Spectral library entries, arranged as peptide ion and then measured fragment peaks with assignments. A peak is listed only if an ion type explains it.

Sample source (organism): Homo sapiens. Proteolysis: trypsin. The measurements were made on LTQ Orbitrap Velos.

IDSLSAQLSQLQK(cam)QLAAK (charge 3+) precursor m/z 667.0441
147.112; I=20 y1
159.076; I=10 internal-SA
200.102; I=16 internal-AQ
201.123; I=100 a2
203.065; I=8 internal-DS
216.097; I=18 internal-SQ
218.149; I=19 y2
229.118; I=64 b2
287.134; I=15 internal-SAQ
289.186; I=17 y3
298.138; I=42 b3-H2O
316.150; I=33 b3
400.220; I=13 internal-LSAQ
402.269; I=15 y4
530.333; I=16 y5
715.445; I=37 y6
843.500; I=40 y7
956.579; I=37 y8
1084.649; I=15 y9
1171.679; I=48 y10
ID confidence: strong, 90%

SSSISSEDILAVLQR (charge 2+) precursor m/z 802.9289
157.060; I=17 b2-H2O
173.128; I=16 internal-SI-CO
175.119; I=35 y1
201.123; I=11 internal-SI
242.149; I=17 internal-LQ
244.092; I=75 b3-H2O
262.103; I=18 b3
286.149; I=10 y2-NH3
303.178; I=10 y2
416.261; I=44 y3
419.141; I=12 internal-SSED
515.331; I=42 y4
586.368; I=36 y5
699.448; I=46 y6
812.537; I=42 y7
927.560; I=47 y8
1056.602; I=34 y9
1143.636; I=61 y10
1230.654; I=100 y11
ID confidence: very strong, 99%

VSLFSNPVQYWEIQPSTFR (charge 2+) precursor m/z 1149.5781
169.095; I=10 b2-H2O
169.133; I=12 internal-PV-CO
175.118; I=13 y1
197.128; I=10 internal-PV
282.179; I=42 b3-H2O
322.186; I=18 y2
325.186; I=53 internal-PVQ
349.150; I=17 internal-FSN
607.321; I=100 y5
735.380; I=39 y6
848.464; I=46 y7
977.510; I=48 y8
1163.576; I=75 y9
1326.643; I=61 y10
1454.688; I=25 y11
1650.824; I=55 y13
1651.816; I=95 y13 iso1
ID confidence: very strong, 99%